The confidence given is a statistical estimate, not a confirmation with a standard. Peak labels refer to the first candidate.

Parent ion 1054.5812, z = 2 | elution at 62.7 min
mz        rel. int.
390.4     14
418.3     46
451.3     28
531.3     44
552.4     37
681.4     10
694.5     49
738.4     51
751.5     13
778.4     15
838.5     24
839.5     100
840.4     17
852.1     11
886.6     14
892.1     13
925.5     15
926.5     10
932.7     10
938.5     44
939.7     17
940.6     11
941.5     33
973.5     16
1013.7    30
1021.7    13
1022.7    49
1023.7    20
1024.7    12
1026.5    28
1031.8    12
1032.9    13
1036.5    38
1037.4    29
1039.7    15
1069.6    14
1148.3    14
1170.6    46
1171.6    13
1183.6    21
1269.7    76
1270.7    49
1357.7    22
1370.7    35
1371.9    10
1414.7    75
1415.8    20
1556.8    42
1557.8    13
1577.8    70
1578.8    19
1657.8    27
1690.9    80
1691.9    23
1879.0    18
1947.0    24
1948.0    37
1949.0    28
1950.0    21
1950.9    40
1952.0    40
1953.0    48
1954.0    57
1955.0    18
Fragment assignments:
451.3: y1 +K[TMTpro]
552.4: y2 +T
681.4: y3 +E
738.4: y4 +G
839.5: y5 +T
938.5: y6 +V
1069.6: y7 +M
1183.6: y8 +N
1270.7: y9 +S
1357.7: y10 +S
1414.7: y11 +G
1577.8: y12 +Y
1690.9: y13 +L
418.3: b1 +[TMTpro]-I
531.3: b2 +L
694.5: b3 +Y
751.5: b4 +G
838.5: b5 +S
925.5: b6 +S
1039.7: b7 +N
1170.6: b8 +M
1269.7: b9 +V
1370.7: b10 +T
1556.8: b12 +GE
1657.8: b13 +T
390.4: a1
840.4: y5+i
926.5: b6+i
939.7: y6+i
1171.6: b8+i
1371.9: b10+i
1415.8: y11+i
1557.8: b12+i
1578.8: y12+i
1691.9: y13+i
Ranking:
- [TMTpro]-ILYGSSNMVTGETK[TMTpro] | 99%
Modified residues: a TMTpro tag on the N-terminus and a TMTpro tag on K14
Monoisotopic mass: 2107.1480 Da
Bond coverage: 13 of 13
Protein match: Synaptic vesicle membrane protein VAT-1 homolog-like (VAT1L, Q9HCJ6)
Protein positions: 273-286
Organism: Homo sapiens
Termini: one end was not made by the enzyme
Order not shown by the fragments: none

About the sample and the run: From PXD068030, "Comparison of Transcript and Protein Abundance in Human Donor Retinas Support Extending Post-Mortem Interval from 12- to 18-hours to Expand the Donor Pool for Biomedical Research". Sampled organism(s): Homo sapiens. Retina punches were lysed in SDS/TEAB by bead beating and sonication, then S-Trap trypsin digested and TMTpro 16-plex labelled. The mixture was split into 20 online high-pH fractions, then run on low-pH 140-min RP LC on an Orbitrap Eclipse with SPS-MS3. Recorded for this sample: material: retina (macular punch inferior to fovea); mixed in multiplex: post-mortem interval 12 h and 18 h, 7 donors; fraction: high pH fraction 31% acetonitrile. Proteolysis was carried out with trypsin. Spectra from Orbitrap Eclipse, fragmentation method CID. Low-resolution MS/MS; allow 0.5 m/z on fragment masses.